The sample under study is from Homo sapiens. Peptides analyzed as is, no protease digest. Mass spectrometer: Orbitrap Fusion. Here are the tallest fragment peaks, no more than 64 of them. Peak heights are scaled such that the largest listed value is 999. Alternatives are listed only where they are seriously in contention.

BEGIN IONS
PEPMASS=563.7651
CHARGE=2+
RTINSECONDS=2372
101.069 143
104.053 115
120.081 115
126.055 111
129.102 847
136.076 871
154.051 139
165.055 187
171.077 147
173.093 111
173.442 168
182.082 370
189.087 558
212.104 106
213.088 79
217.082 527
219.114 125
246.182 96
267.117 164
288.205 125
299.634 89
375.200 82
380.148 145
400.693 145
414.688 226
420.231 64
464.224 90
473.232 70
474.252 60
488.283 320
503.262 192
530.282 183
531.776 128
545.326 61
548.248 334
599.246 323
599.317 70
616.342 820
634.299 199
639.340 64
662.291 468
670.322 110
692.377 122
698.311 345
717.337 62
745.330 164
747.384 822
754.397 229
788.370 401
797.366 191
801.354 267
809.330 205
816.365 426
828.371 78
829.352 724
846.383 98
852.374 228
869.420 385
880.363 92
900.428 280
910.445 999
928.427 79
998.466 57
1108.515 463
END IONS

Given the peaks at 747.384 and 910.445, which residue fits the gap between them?
The separation is 163.061, consistent with tyrosine (Y) at residue mass 163.063.

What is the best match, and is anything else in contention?
1. SEYMQAERI 99%

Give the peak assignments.
910.445 y7 | 136.076 imm Y | 747.384 y6 | 616.342 y5 | 189.087 a2 | 217.082 b2 | 488.283 y4 | 380.148 b3 | 288.205 y2 | 104.053 imm M | 599.317 y5-NH3

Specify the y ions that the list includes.
y2, y4, y5, y6 and y7.

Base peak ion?
For m/z 910.445, the assignment is y7: the last 7 residues (YMQAERI), charge 1+.